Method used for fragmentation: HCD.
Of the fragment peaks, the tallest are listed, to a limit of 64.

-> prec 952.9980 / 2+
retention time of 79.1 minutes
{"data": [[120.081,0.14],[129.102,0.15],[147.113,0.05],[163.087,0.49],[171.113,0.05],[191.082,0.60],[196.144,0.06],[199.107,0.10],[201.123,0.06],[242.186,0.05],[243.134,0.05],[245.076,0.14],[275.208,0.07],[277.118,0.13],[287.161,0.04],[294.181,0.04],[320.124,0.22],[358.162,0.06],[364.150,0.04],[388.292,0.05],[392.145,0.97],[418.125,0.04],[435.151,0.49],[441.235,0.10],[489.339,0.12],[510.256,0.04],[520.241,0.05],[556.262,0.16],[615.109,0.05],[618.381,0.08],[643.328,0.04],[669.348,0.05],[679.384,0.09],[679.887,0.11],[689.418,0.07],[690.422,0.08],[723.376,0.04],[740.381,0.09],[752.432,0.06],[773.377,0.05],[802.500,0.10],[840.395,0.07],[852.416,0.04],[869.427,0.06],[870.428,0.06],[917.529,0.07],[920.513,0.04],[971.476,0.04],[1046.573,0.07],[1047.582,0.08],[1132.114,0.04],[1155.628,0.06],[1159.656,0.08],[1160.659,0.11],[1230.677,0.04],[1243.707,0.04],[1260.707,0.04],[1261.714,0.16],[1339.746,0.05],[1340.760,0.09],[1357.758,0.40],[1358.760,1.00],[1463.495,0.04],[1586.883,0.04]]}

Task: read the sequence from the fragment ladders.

A neutral mass of 1903.981 Da follows from the precursor at m/z 952.9980 with charge 2+.

The y-ion series, read from the C-terminus, with a start of 19.018 (water plus a proton):
y1 147.113: +128.095 = K
y2 275.208: +128.095 = K
y3 388.292: +113.084 = L/I
y4 489.339: +101.047 = T
y5 618.381: +129.042 = E
y6 689.418: +71.037 = A
y7 802.500: +113.082 = L/I
y8 917.529: +115.029 = D
y9 1046.573: +129.044 = E
y10 1159.656: +113.083 = L/I
y11 1260.707: +101.051 = T
y12 1357.758: +97.051 = P
What is left from the last y ion to MH+: 547.23 = residues left unassigned

b ions in order from the N-terminus, measured from a proton (1.007):
b1 191.082: +190.075 = F with the terminal +43.01
b2 320.124: +129.042 = E
b3 435.151: +115.027 = D

b 435.151 plus y 1357.758 differs from the neutral mass plus two protons by 113.09 = L/I

matched_peptide = [Carbamyl]-FEDIPTLEDLAETLKK; calculated_mass = 1903.978 Da. Caveat: nothing in these steps tells L from I.

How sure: 0.99
Marked peaks: 147.113 is y1 | 275.208 is y2 | 388.292 is y3 | 489.339 is y4 | 618.381 is y5 | 689.418 is y6 | 802.500 is y7 | 917.529 is y8 | 1046.573 is y9 | 1159.656 is y10 | 1260.707 is y11 | 1357.758 is y12 | 679.384 is y12++ | 191.082 is b1 | 320.124 is b2 | 435.151 is b3 | 129.102 is y1-H2O | 1339.746 is y12-H2O | 163.087 is a1 | 171.113 is internal PT-CO | 199.107 is internal PT | 242.186 is internal LK | 243.134 is internal LE | 245.076 is internal ED | 358.162 is internal EDI | 441.235 is internal PTLE | 556.262 is internal PTLED | 669.348 is internal PTLEDL | 120.081 is imm F | 679.887 is y12++ 13C | 1047.582 is y9 13C | 1160.659 is y10 13C